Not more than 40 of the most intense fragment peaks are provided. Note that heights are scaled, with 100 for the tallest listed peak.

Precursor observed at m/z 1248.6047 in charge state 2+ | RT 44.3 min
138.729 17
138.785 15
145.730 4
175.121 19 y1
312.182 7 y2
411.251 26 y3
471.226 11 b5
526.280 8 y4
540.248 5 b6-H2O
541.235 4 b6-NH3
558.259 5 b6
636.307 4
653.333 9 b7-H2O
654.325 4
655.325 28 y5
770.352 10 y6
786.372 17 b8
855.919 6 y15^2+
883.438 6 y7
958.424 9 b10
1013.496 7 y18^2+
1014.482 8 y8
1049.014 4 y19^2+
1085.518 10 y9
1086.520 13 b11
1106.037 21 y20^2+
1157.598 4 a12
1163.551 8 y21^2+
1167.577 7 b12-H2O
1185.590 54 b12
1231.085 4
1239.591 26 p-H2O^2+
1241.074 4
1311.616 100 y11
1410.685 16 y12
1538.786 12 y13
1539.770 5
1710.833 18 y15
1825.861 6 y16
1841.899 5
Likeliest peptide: AVDNASIDGDKVPEAMIDEDVHR (confidence 99%)
PTMs: none; Chemical formula: C103H166N30O40S; Cleavages seen: 19 of 22; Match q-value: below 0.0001; Measured neutral mass: 2495.195 Da; Residues the ladder does not order: A1-V2, G9-D10, P13-E14

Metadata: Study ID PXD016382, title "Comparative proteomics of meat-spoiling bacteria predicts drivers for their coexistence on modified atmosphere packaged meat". Protein digestion was performed with trypsin. Measured on Q Exactive HF-X (HCD).